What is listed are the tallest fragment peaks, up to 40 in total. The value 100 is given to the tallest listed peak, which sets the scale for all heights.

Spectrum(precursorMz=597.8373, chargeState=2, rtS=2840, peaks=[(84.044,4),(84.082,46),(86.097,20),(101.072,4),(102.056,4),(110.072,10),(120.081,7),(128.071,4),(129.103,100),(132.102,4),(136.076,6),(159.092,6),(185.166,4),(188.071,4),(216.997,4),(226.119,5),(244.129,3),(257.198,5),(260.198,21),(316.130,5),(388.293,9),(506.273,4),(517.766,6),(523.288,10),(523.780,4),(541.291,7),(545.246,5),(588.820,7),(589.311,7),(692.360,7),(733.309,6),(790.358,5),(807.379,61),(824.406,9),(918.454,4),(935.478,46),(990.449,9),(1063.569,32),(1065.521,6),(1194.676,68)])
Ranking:
- RTFTWDKKL | 99%
PTMs: none; Calculated monoisotopic mass: 1193.6557 Da; Mass error: +3.6 ppm; Matched intensity: 51%; Organism: Homo sapiens; Order not fixed by the main ion series: R1-T4
Matched peaks:
132.102 y1
260.198 y2
388.293 y3
506.273 b4
692.360 b5
807.379 b6
935.478 b7
1063.569 b8
790.358 b6-NH3
918.454 b7-NH3
523.288 b8-H2O²⁺
523.780 b8-NH3²⁺
244.129 DK internal
257.198 KK internal
84.082 immonium K-NH3
86.097 immonium L/I
120.081 immonium F
159.092 immonium W

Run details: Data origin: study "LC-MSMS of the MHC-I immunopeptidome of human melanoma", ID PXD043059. Sample organism: Homo sapiens. Sample details: extract: MHC class I immunoprecipitated peptides. Protease digestion: not performed. The data come from orbitrap.